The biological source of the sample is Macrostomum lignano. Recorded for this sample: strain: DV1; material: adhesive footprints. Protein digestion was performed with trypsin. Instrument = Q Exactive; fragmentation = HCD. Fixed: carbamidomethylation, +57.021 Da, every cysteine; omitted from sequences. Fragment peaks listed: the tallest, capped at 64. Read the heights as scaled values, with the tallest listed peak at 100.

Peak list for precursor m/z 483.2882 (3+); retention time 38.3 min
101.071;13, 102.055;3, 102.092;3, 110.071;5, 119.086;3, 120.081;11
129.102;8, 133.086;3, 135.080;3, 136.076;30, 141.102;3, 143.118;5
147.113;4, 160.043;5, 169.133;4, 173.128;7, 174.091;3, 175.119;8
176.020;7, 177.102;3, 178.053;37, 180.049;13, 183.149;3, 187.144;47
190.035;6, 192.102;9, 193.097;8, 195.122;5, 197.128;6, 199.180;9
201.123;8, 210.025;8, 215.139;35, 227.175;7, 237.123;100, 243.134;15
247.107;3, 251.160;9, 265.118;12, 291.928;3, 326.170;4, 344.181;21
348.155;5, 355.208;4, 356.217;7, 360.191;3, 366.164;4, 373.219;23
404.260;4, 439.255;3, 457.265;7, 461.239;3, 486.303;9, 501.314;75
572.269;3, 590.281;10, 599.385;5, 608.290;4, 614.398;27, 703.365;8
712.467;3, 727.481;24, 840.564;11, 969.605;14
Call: TYTLEIILPTRK (0.99)
Chemical formula: C67H114N16O19 | Bonds covered: 9 of 11 | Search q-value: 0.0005 | Neutral mass: 1446.843 Da | Order not fixed by the main ion series: T1-Y2, T10-R11
Fragment matches:
101.071;13 unknown, 102.055;3 immonium E, 102.092;3 unknown, 110.071;5 unknown, 119.086;3 unknown, 120.081;11 unknown
129.102;8 y1-H2O, 133.086;3 unknown, 135.080;3 unknown, 136.076;30 immonium Y, 141.102;3 unknown, 143.118;5 unknown
147.113;4 y1, 160.043;5 unknown, 169.133;4 unknown, 173.128;7 unknown, 174.091;3 unknown, 175.119;8 unknown
176.020;7 unknown, 177.102;3 unknown, 178.053;37 unknown, 180.049;13 unknown, 183.149;3 unknown, 187.144;47 internal-TL-CO
190.035;6 unknown, 192.102;9 unknown, 193.097;8 unknown, 195.122;5 unknown, 197.128;6 internal-TL-H2O, 199.180;9 internal-II-CO
201.123;8 unknown, 210.025;8 unknown, 215.139;35 internal-TL, 227.175;7 internal-II, 237.123;100 a2, 243.134;15 internal-LE
247.107;3 b2-H2O, 251.160;9 y4(2+), 265.118;12 b2, 291.928;3 unknown, 326.170;4 internal-TLE-H2O, 344.181;21 internal-TLE
348.155;5 b3-H2O, 355.208;4 internal-PTR, 356.217;7 internal-LEI, 360.191;3 unknown, 366.164;4 b3, 373.219;23 unknown
404.260;4 y3, 439.255;3 unknown, 457.265;7 internal-TLEI, 461.239;3 b4-H2O, 486.303;9 unknown, 501.314;75 y4
572.269;3 unknown, 590.281;10 b5-H2O, 599.385;5 unknown, 608.290;4 b5, 614.398;27 y5, 703.365;8 b6-H2O
712.467;3 unknown, 727.481;24 y6, 840.564;11 y7, 969.605;14 y8